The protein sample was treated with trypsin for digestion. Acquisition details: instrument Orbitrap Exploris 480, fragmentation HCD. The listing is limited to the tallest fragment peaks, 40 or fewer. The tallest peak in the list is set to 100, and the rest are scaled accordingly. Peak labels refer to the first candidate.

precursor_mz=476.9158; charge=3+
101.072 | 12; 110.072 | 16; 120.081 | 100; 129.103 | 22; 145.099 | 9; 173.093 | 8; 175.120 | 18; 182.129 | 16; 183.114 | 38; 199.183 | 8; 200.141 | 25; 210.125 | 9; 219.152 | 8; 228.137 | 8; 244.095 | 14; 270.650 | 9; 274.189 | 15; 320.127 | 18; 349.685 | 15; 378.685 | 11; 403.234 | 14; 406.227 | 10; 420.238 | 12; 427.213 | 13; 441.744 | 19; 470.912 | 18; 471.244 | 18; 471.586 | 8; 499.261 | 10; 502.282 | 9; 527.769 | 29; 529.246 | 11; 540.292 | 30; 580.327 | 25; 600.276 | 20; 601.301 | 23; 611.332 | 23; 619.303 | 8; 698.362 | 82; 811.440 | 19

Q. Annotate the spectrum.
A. 175.120 -> y1, 274.189 -> y2, 403.234 -> y3, 540.292 -> y4, 270.650 -> y4²⁺, 611.332 -> y5, 698.362 -> y6, 349.685 -> y6²⁺, 811.440 -> y7, 406.227 -> y7²⁺, 441.744 -> y8²⁺, 499.261 -> y9²⁺, 527.769 -> y10²⁺, 601.301 -> y11²⁺, 228.137 -> b2, 210.125 -> b2-H2O, 529.246 -> b5-H2O, 600.276 -> b6-H2O, 619.303 -> b12-NH3²⁺, 101.072 -> a1, 200.141 -> a2, 470.912 -> precursor-H2O³⁺, 471.244 -> precursor-NH3³⁺, 244.095 -> internal-GDA, 320.127 -> internal-FGD, 110.072 -> immonium H, 120.081 -> immonium F

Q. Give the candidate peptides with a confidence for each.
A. QVFGDALSAHEVR
Est. probability: 0.99

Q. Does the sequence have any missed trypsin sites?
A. Zero missed sites.

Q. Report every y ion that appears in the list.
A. y1, y2, y3, y4, y5, y6, y7, y8, y9, y10 and y11.